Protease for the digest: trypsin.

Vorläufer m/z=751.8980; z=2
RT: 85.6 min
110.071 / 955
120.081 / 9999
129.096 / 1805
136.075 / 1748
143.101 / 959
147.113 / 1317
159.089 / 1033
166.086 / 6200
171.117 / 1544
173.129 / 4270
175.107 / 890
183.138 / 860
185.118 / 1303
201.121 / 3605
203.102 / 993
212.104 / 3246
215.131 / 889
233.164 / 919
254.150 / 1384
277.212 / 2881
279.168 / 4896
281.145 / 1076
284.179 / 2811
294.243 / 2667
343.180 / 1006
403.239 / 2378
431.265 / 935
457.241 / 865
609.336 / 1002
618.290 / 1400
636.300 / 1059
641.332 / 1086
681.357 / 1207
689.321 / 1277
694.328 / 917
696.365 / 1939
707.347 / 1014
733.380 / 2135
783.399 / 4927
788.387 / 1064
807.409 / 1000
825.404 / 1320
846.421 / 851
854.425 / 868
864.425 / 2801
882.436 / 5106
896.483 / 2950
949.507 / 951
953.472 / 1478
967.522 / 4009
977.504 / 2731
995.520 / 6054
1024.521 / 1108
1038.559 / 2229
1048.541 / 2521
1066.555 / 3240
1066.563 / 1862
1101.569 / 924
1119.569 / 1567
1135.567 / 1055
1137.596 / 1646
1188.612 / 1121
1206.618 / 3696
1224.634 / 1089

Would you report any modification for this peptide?
No.

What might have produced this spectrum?
#1 IGLFSYGSGLAASLF	high

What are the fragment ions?
120.081 [immonium F]; 136.075 [immonium Y]; 166.086 [y1]; 173.129 [SL-CO internal]; 201.121 [SL internal]; 279.168 [y2]; 431.265 [b4]; 681.357 [b6]; 807.409 [b8-H2O]; 825.404 [b8]; 864.425 [b9-H2O]; 882.436 [b9]; 967.522 [a10]; 977.504 [b10-H2O]; 995.520 [b10]; 1038.559 [a11]; 1048.541 [b11-H2O]; 1066.555 [b11]; 1137.596 [b12]; 1206.618 [b13-H2O]; 1224.634 [b13]

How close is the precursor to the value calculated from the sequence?
Theory gives m/z 751.8981; the error is then -0.2 ppm.

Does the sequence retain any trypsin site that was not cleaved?
Missed sites: 0.